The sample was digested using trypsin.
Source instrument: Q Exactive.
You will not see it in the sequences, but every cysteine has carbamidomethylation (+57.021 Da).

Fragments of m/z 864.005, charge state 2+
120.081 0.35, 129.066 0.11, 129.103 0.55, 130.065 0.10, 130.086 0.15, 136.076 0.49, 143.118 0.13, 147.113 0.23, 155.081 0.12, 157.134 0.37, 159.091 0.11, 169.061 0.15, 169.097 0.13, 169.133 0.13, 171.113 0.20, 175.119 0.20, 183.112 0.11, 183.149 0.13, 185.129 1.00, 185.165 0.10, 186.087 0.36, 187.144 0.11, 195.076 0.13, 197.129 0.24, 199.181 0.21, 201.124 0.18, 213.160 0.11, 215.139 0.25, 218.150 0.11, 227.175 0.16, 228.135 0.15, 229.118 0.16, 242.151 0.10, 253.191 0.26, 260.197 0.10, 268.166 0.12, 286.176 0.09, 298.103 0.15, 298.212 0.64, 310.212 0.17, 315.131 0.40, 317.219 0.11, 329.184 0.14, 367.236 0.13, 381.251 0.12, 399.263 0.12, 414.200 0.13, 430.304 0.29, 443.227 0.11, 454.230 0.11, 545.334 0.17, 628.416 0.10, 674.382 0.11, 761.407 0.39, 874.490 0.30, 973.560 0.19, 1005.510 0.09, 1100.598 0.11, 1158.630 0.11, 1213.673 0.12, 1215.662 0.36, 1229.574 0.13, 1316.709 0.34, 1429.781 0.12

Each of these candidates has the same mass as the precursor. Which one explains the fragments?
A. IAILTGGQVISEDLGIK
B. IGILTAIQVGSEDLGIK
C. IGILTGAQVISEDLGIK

Answer: A
Matches (b and y ions) = 14 for A, 9 for B and 10 for C.

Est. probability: 99%
Labelled peaks: 129.103 [y1-H2O], 130.086 [y1-NH3], 147.113 [y1], 157.134 [a2], 185.129 [b2], 260.197 [y2], 298.212 [b3], 317.219 [y3], 329.184 [internal-LTGG], 399.263 [internal-AILT], 430.304 [y4], 545.334 [y5], 761.407 [y7], 874.490 [y8], 973.560 [y9], 1158.630 [y11], 1215.662 [y12], 1316.709 [y13], 1429.781 [y14]